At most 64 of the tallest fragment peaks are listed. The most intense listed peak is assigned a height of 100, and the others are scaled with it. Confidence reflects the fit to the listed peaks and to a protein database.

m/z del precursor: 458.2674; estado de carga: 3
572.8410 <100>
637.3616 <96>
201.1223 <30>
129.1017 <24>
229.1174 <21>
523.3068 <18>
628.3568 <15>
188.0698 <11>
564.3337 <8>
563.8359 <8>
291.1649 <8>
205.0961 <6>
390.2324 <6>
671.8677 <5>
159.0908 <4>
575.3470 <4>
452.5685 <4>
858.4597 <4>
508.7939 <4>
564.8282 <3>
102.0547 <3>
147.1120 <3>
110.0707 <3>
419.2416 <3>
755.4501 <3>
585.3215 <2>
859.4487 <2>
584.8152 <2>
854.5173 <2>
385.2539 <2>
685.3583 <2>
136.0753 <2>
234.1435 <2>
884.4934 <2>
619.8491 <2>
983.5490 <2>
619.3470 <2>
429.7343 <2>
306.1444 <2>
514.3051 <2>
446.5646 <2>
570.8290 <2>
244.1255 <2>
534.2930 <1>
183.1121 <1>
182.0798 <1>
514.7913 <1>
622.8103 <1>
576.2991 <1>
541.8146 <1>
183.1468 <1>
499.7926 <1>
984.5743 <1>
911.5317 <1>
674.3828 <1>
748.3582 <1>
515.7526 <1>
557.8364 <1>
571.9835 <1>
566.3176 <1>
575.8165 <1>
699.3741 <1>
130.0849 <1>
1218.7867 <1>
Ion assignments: 102.0547: immonium E, 129.1017: y1-H2O, 130.0849: y1-NH3, 147.1120: y1, 201.1223: a2, 229.1174: b2, 234.1435: y2, 244.1255: internal-VGS, 291.1649: y3, 390.2324: y4, 514.3051: y10-H2O++, 514.7913: y10-NH3++, 523.3068: y10++, 541.8146: b10++, 563.8359: y11-H2O++, 564.3337: y11-H2O++ 13C, 572.8410: y11++, 575.3470: y6, 628.3568: y12-H2O++, 637.3616: y12++, 685.3583: b6, 983.5490: b9
Interpretation: VEVSRNLGKVGSK [confident, 99%]
Modifications: none
Theoretical neutral mass: 1371.7834 Da
Precursor error: -2.2 ppm
Explained intensity: 79%
Bond coverage: 9 of 12
Protein match: Albumin (ALB, P02768)
Organism: Homo sapiens
Order taken from the database: S4-N6, G8-K9

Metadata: The sample under study is from Homo sapiens. Tandem mass spectra were obtained by HCD.